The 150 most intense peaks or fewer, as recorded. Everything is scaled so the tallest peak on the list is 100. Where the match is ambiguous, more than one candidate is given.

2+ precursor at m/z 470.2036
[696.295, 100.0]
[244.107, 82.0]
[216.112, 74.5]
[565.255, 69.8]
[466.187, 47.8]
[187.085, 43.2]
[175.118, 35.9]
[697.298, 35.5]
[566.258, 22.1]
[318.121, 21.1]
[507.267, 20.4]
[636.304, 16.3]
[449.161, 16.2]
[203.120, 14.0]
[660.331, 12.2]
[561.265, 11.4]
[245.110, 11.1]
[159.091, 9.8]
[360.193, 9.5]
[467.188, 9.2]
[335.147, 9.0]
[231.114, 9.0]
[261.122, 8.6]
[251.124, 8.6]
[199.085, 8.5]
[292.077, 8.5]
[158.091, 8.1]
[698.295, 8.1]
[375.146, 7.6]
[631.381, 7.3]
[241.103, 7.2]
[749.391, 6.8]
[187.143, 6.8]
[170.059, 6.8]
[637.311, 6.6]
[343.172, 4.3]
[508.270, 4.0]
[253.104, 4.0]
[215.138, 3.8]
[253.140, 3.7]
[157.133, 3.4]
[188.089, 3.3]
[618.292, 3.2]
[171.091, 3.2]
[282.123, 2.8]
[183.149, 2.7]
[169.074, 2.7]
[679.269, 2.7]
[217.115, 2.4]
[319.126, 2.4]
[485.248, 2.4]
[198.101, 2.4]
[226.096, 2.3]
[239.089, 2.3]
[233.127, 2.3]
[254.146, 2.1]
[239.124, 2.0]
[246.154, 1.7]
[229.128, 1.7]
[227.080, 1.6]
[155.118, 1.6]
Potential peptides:
- GWMVMC[Carbamidomethyl]R - fairly confident, 95%
Mods: carbamidomethylation on C6; Error: +0.2 ppm; Explained intensity: 71%; Cleavages seen: 5 of 6; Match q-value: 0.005
Peak labels: y1-NH3 = 158.091, Imm-W = 159.091, y1 = 175.118, internal MV-CO = 203.120, a2 = 216.112, a2 M+1 = 217.115, b2-H2O = 226.096, internal MV = 231.114, b2 = 244.107, b2 M+1 = 245.110, internal MC[Carbamidomethyl] = 292.077, y2-NH3 = 318.121, y2-NH3 M+1 = 319.126, y2 = 335.147, b3 = 375.146, y3-NH3 = 449.161, y3 = 466.187, y3 M+1 = 467.188, y4 = 565.255, y4 M+1 = 566.258, y5-NH3 = 679.269, y5 = 696.295, y5 M+1 = 697.298

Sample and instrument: Derived from Nitrospira marina Nb-295. Nitrospira marina Nb-295 genome was analysed and its physiology tested; the proteome was compared between cultures grown at atmospheric O2 (~200 µM) and O2-limiting conditions (~5.6 µM). Cells were harvested in exponential growth from replicate cultures of each treatment and analysed by shotgun proteomics with spectral counting. The sample: strain: Nb-295; material: cells. Proteins were proteolysed with trypsin. The mass spectrometer used for acquisition was Q Exactive.